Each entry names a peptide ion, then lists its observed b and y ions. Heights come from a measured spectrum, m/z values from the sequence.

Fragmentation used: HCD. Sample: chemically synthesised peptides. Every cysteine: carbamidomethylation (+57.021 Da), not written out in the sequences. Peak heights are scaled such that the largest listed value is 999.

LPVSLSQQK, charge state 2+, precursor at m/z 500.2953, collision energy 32
[
147.113 -- 878 y1
211.144 -- 422 b2
275.171 -- 65 y2
302.177 -- 20 y5^2
310.213 -- 106 b3
397.245 -- 29 b4
403.230 -- 70 y3
443.753 -- 943 y8^2
490.262 -- 205 y4
510.329 -- 7 b5
597.361 -- 69 b6
603.346 -- 94 y5
690.378 -- 999 y6
725.419 -- 12 b7
789.446 -- 397 y7
853.478 -- 24 b8
886.499 -- 232 y8
]

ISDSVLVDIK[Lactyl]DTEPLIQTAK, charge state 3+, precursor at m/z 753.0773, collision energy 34
[
147.113 -- 272 y1
201.123 -- 286 b2
218.150 -- 101 y2
316.150 -- 283 b3
319.198 -- 145 y3
385.742 -- 111 y7^2
447.256 -- 186 y4
502.251 -- 210 b5
560.340 -- 249 y5
615.335 -- 113 b6
770.477 -- 999 y7
829.430 -- 130 b8
899.520 -- 100 y8
1000.567 -- 107 y9
1115.594 -- 473 y10
1315.710 -- 131 y11
]

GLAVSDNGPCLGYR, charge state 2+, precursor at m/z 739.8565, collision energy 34
[
171.113 -- 999 b2
175.119 -- 206 y1
242.150 -- 704 b3
338.182 -- 53 y2
341.218 -- 32 b4
395.204 -- 217 y3
508.288 -- 64 y4
668.318 -- 21 y5
765.371 -- 211 y6
811.394 -- 416 b9
822.393 -- 311 y7
936.436 -- 338 y8
1051.463 -- 201 y9
1138.495 -- 893 y10
1237.563 -- 158 y11
1308.600 -- 67 y12
]

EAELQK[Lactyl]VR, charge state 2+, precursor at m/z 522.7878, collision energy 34
[
175.119 -- 334 y1
201.087 -- 182 b2
274.187 -- 303 y2
301.685 -- 32 y4^2
330.130 -- 120 b3
358.227 -- 56 y5^2
443.214 -- 6 b4
474.303 -- 708 y3
602.362 -- 999 y4
715.446 -- 624 y5
771.388 -- 5 b6
844.489 -- 442 y6
915.526 -- 63 y7
]

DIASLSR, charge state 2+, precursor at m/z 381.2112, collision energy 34
[
175.119 -- 314 y1
229.118 -- 247 b2
262.151 -- 88 y2
300.155 -- 17 b3
375.235 -- 111 y3
462.267 -- 422 y4
533.304 -- 999 y5
646.388 -- 7 y6
]

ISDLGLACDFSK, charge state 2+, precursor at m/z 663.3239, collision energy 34
[
147.113 -- 130 y1
201.123 -- 341 b2
234.145 -- 141 y2
316.150 -- 594 b3
381.213 -- 212 y3
486.256 -- 97 b5
496.240 -- 159 y4
656.271 -- 291 y5
727.308 -- 631 y6
840.392 -- 210 y7
897.413 -- 999 y8
1010.498 -- 267 y9
1125.525 -- 303 y10
1212.557 -- 385 y11
]

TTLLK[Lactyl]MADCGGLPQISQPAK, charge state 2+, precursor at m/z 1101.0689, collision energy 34
[
147.113 -- 285 y1
203.103 -- 168 b2
218.150 -- 200 y2
315.203 -- 999 y3
316.187 -- 270 b3
429.271 -- 130 b4
530.293 -- 511 y5
868.489 -- 926 y8
]

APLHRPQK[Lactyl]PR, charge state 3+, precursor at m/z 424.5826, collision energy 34
[
169.097 -- 86 b2
175.119 -- 201 y1
427.254 -- 104 y6^2
495.783 -- 999 y7^2
552.325 -- 940 y8^2
600.852 -- 270 y9^2
697.399 -- 324 y5
]

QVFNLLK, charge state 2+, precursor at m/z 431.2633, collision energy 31
[
147.113 -- 957 y1
228.134 -- 122 b2
244.166 -- 11 y4^2
260.197 -- 513 y2
317.700 -- 209 y5^2
367.234 -- 6 y6^2
373.281 -- 237 y3
375.203 -- 849 b3
487.324 -- 516 y4
489.246 -- 23 b4
602.330 -- 10 b5
634.392 -- 999 y5
715.414 -- 23 b6
733.461 -- 93 y6
]

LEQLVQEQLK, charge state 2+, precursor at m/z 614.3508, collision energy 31
[
147.113 -- 596 y1
243.134 -- 801 b2
260.197 -- 170 y2
323.182 -- 14 y5^2
371.193 -- 885 b3
372.716 -- 69 y6^2
388.255 -- 162 y3
429.258 -- 8 y7^2
484.277 -- 582 b4
493.287 -- 34 y8^2
517.298 -- 347 y4
557.809 -- 40 y9^2
583.345 -- 79 b5
645.357 -- 827 y5
711.404 -- 50 b6
744.425 -- 999 y6
857.509 -- 843 y7
985.568 -- 565 y8
1081.589 -- 7 b9
1114.610 -- 91 y9
]

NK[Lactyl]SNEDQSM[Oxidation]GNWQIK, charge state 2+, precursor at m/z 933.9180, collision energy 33
[
147.113 -- 170 y1
260.197 -- 192 y2
315.166 -- 999 b2
388.255 -- 99 y3
402.198 -- 151 b3
516.241 -- 27 b4
574.335 -- 200 y4
645.284 -- 54 b5
688.378 -- 65 y5
745.399 -- 275 y6
760.311 -- 35 b6
892.435 -- 59 y7
979.467 -- 139 y8
1107.525 -- 42 y9
1222.552 -- 74 y10
1293.501 -- 32 b11
1351.595 -- 35 y11
1465.638 -- 36 y12
1552.670 -- 84 y13
]

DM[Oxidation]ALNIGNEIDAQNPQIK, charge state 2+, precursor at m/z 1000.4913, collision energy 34
[
147.113 -- 97 y1
263.070 -- 664 b2
334.107 -- 999 b3
447.191 -- 188 b4
485.308 -- 485 y4
599.351 -- 210 y5
798.447 -- 178 y7
913.474 -- 196 y8
1326.665 -- 290 y12
]

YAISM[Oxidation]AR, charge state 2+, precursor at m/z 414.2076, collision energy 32
[
175.119 -- 103 y1
235.108 -- 611 b2
240.615 -- 11 y4^2
246.156 -- 45 y2
297.157 -- 85 y5^2
348.192 -- 12 b3
393.191 -- 106 y3
480.223 -- 792 y4
582.259 -- 1 b5
593.308 -- 999 y5
664.345 -- 521 y6
]

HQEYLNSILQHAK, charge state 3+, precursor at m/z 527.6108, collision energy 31
[
147.113 -- 547 y1
198.087 -- 39 b3^2
218.150 -- 668 y2
266.125 -- 470 b2
298.679 -- 177 y5^2
355.209 -- 419 y3
393.182 -- 65 b6^2
395.167 -- 314 b3
398.737 -- 108 y7^2
436.698 -- 63 b7^2
455.759 -- 128 y8^2
558.231 -- 605 b4
596.352 -- 999 y5
613.812 -- 155 b10^2
671.315 -- 486 b5
709.436 -- 191 y6
717.860 -- 12 b12^2
785.358 -- 240 b6
796.468 -- 230 y7
872.390 -- 285 b7
910.510 -- 298 y8
]